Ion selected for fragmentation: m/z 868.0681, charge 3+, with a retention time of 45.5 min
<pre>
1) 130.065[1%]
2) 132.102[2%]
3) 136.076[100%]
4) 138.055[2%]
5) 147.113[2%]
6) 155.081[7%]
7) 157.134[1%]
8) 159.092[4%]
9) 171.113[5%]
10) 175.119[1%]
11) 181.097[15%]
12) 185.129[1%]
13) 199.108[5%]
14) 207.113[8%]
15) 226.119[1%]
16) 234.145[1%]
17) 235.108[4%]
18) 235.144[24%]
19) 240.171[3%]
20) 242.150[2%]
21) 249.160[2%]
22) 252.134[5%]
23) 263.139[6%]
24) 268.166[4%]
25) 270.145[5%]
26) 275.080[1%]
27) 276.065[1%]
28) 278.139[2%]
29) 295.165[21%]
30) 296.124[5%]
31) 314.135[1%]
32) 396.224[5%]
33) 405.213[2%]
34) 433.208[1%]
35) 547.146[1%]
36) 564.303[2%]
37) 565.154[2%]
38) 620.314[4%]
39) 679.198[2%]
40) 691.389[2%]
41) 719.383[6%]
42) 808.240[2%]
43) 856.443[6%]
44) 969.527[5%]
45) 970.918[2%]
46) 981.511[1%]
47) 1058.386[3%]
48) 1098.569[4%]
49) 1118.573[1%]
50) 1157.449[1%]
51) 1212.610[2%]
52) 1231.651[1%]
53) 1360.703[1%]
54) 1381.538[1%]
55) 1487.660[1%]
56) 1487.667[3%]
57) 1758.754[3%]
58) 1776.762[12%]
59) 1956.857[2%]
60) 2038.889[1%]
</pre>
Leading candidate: VYPGIQSHVHIENC[+57.0215]DSSDPTAYL
Conf.: good, 90%
Mods: carbamidomethylation on C14
Mass error: +0.7 ppm
Bonds covered: 8 of 22
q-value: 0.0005
Protein: Leukocyte cell-derived chemotaxin-2 (LECT2, A0A3Q2HHG3)
Observed mass: 2601.182 Da
Labelled peaks:
<pre>
1) 130.065[1%] = unassigned
2) 132.102[2%] = y1
3) 136.076[100%] = immonium Y
4) 138.055[2%] = unassigned
5) 147.113[2%] = unassigned
6) 155.081[7%] = int. PG
7) 157.134[1%] = unassigned
8) 159.092[4%] = unassigned
9) 171.113[5%] = int. GI
10) 175.119[1%] = unassigned
11) 181.097[15%] = int. PT-H2O
12) 185.129[1%] = unassigned
13) 199.108[5%] = int. PT
14) 207.113[8%] = int. AY-CO
15) 226.119[1%] = unassigned
16) 234.145[1%] = unassigned
17) 235.108[4%] = int. AY
18) 235.144[24%] = a2
19) 240.171[3%] = unassigned
20) 242.150[2%] = int. IQ
21) 249.160[2%] = unassigned
22) 252.134[5%] = int. PTA-H2O
23) 263.139[6%] = b2
24) 268.166[4%] = int. PGI
25) 270.145[5%] = int. PTA
26) 275.080[1%] = int. NC[+57.0215]
27) 276.065[1%] = int. C[+57.0215]D
28) 278.139[2%] = unassigned
29) 295.165[21%] = y2
30) 296.124[5%] = int. DPT-H2O
31) 314.135[1%] = int. DPT
32) 396.224[5%] = int. PGIQ
33) 405.213[2%] = unassigned
34) 433.208[1%] = int. PTAY
35) 547.146[1%] = unassigned
36) 564.303[2%] = y5
37) 565.154[2%] = unassigned
38) 620.314[4%] = int. PGIQSH
39) 679.198[2%] = unassigned
40) 691.389[2%] = unassigned
41) 719.383[6%] = unassigned
42) 808.240[2%] = unassigned
43) 856.443[6%] = unassigned
44) 969.527[5%] = unassigned
45) 970.918[2%] = unassigned
46) 981.511[1%] = b9
47) 1058.386[3%] = unassigned
48) 1098.569[4%] = unassigned
49) 1118.573[1%] = b10
50) 1157.449[1%] = unassigned
51) 1212.610[2%] = unassigned
52) 1231.651[1%] = b11
53) 1360.703[1%] = b12
54) 1381.538[1%] = unassigned
55) 1487.660[1%] = unassigned
56) 1487.667[3%] = unassigned
57) 1758.754[3%] = unassigned
58) 1776.762[12%] = unassigned
59) 1956.857[2%] = unassigned
60) 2038.889[1%] = b18
</pre>

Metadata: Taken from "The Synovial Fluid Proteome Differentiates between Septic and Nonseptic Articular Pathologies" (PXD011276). Organism of origin: Equus caballus. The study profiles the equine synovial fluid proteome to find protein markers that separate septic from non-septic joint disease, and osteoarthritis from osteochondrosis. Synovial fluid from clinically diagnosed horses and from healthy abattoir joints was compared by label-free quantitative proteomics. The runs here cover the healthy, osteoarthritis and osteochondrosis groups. Conditions of this sample: material: synovial fluid; health: osteochondrosis; extract: ProteoMiner low-abundance protein enrichment, on-bead tryptic digest. Peptides were produced with trypsin as the protease. Recorded on Q Exactive.